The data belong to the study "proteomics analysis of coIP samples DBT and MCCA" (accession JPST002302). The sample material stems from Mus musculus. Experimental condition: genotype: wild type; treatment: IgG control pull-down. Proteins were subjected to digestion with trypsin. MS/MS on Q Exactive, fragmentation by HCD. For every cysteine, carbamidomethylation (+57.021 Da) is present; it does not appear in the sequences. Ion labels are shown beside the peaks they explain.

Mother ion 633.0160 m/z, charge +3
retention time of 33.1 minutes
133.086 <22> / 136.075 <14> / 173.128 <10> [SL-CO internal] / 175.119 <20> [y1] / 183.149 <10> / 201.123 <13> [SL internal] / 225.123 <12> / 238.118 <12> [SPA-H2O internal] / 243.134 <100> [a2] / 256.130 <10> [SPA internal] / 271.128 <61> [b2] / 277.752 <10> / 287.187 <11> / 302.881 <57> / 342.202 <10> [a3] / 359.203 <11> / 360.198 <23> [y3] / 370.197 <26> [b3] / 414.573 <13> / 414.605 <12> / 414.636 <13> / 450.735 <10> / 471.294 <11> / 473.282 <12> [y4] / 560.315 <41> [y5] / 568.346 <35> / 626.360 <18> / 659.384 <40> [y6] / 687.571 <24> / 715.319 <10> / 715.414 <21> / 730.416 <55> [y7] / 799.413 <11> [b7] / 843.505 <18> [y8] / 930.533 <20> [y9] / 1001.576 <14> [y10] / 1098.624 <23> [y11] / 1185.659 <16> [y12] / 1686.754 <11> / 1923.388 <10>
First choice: (ac)-DIVLTQSPASLAVSLGQR
Certainty: 99%
Molecular formula: C82H141N23O28; Calculated monoisotopic mass: 1896.0316 Da; Bonds covered: 13 of 17; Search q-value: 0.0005; Order not shown by the fragments: D1-I2, L4-Q6, G16-Q17